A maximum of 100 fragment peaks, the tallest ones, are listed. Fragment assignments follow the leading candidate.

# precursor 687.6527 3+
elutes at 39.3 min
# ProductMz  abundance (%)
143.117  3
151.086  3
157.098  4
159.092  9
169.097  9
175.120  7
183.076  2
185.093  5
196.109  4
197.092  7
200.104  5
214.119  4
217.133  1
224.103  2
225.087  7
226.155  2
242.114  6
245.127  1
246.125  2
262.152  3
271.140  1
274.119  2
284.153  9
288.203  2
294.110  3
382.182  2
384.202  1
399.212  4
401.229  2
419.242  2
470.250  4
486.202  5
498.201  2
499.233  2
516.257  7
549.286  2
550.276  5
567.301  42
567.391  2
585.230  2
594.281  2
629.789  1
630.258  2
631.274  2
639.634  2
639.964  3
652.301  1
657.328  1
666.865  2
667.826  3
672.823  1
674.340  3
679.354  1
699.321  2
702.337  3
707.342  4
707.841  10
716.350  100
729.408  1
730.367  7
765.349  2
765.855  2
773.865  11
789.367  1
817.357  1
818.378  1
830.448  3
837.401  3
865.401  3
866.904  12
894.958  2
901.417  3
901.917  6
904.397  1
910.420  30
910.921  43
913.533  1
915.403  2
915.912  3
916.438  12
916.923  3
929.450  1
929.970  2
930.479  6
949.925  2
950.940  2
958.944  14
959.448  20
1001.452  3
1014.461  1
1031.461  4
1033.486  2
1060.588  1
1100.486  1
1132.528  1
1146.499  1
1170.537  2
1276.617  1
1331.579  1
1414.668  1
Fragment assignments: {"175.120": "y1 +R", "262.152": "y2 +S", "399.212": "y3 +H", "470.250": "y4 +A", "567.301": "y5 +P", "284.153": "y5(2+)", "730.367": "y6 +Y", "916.438": "y7 +W", "1031.461": "y8 +D", "667.826": "y10(2+) +FR", "716.350": "y11(2+) +P", "773.865": "y12(2+) +D", "866.904": "y13(2+) +W", "910.420": "y14(2+) +S", "958.944": "y15(2+) +P", "639.634": "y15(3+)", "242.114": "b2 +(+57.02)-SP", "630.258": "b5 +SWD", "1331.579": "b10", "245.127": "y2-NH3", "382.182": "y3-NH3", "549.286": "y5-H2O", "550.276": "y5-NH3", "1170.537": "y9-NH3", "1414.668": "y11-NH3", "707.342": "y11-H2O(2+)", "707.841": "y11-NH3(2+)", "765.349": "y12-NH3(2+)", "901.417": "y14-H2O(2+)", "901.917": "y14-NH3(2+)", "224.103": "b2-H2O", "214.119": "a2", "157.098": "int(PS-CO)", "169.097": "int(PA)", "185.093": "int(PS)", "246.125": "int(SW-CO)", "274.119": "int(SW)", "401.229": "int(PFR)", "486.202": "int(PSWD)", "516.257": "int(DPFR)", "702.337": "int(PFRDW)", "865.401": "int(PFRDWY)", "159.092": "imm W", "639.964": "y15(3+) iso1", "765.855": "y12-NH3(2+) iso1", "910.921": "y14(2+) iso1", "959.448": "y15(2+) iso1"}
Candidates:
#1 (+57.02)-SPSWDPFRDWYPAHSR, 0.90
Elemental formula: C95H125N27O26
Calculated mass: 2059.9289 Da
Mass error: +3.6 ppm
Matched intensity: 79%
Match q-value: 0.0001
Observed mass: 2059.936 Da
Order not shown by the fragments: F7-R8

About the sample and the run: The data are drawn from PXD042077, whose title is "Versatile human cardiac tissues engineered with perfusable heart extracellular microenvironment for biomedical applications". Origin (species): Sus scrofa domesticus. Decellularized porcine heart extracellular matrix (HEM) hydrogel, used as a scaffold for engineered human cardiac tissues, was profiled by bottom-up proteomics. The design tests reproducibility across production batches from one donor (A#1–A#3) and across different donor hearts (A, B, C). Sample details: material: decellularized heart extracellular matrix hydrogel. The protease here was trypsin. Fragmentation by HCD; spectra measured on Q Exactive HF.